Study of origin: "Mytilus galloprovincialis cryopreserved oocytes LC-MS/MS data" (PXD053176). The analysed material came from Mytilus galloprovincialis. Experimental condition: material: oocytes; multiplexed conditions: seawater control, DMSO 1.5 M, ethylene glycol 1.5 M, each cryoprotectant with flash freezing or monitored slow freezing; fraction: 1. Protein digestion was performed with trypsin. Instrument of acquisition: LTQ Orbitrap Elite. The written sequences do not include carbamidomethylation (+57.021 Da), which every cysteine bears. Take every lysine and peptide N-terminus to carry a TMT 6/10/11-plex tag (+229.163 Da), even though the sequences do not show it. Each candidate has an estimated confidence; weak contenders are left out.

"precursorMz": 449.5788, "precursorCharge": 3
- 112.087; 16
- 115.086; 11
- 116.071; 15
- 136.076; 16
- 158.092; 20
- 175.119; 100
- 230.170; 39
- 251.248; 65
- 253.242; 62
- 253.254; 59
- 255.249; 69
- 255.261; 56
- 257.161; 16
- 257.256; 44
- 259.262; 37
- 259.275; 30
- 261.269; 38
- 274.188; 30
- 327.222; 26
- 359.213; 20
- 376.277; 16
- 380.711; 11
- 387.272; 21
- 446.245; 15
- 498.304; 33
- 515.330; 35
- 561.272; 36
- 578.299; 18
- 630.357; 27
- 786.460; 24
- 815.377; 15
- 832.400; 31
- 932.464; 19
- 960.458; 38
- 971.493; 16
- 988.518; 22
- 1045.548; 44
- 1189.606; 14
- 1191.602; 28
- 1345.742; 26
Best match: ESDRDQLVR
Confidence: near certain
Runners-up: nothing close
Calculated monoisotopic mass: 1345.7153 Da
Precursor mass error: -0.5 ppm
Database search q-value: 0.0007
Precursor neutral mass: 1345.715 Da
Order taken from the database: none
Identified fragments:
- y1 +R, 175.119
- y2 +V, 274.188
- y3 +L, 387.272
- y4 +Q, 515.330
- y5 +D, 630.357
- y6 +R, 786.460
- y8 +SD, 988.518
- b1 +E, 359.213
- b2 +S, 446.245
- b3 +D, 561.272
- b5 +RD, 832.400
- b6 +Q, 960.458
- y1-NH3, 158.092
- y2-NH3, 257.161
- y4-NH3, 498.304
- y8-NH3, 971.493
- b5-NH3, 815.377
- b8-NH3(2+), 578.299
- a6, 932.464
- imm(R-NH3), 112.087
- cleaved tag, 230.170